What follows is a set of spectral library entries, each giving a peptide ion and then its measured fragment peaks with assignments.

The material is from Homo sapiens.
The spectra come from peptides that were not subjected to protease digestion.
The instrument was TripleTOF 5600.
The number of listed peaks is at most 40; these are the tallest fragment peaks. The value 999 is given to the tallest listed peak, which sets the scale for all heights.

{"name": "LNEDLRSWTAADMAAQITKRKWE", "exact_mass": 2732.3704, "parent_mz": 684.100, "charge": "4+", "mz_values": [183.113, 228.134, 259.123, 618.341, 681.383, 774.402, 809.940, 836.442, 847.475, 847.492, 860.439, 901.449, 901.470, 960.563, 960.584, 986.493, 1088.613, 1088.641, 1145.520, 1145.545, 1159.661, 1159.680, 1159.710, 1230.700, 1259.549, 1259.591, 1361.718, 1476.749, 1476.777, 1547.822, 1618.836, 1719.906, 1719.935, 2261.176, 2505.258, 2619.307, 2619.378, 2715.441, 2732.386, 3491.574], "intensity_values": [149, 297, 246, 175, 172, 264, 151, 163, 450, 354, 160, 172, 187, 393, 240, 144, 319, 257, 207, 165, 255, 321, 175, 321, 276, 160, 180, 157, 330, 292, 390, 146, 173, 356, 991, 999, 377, 144, 913, 255], "ion": ["", "b(2)", "", "y(4)", "y(11)(2+)", "y(13)(2+)", "y(14)(2+)", "", "y(6)", "", "y(15)(2+)", "", "", "y(7)", "", "", "y(8)", "", "", "", "y(9)", "", "", "y(10)", "", "", "y(11)", "y(12)", "", "y(13)", "y(14)", "y(15)", "", "", "", "", "", "", "", ""]}
Confidence in the match: almost certain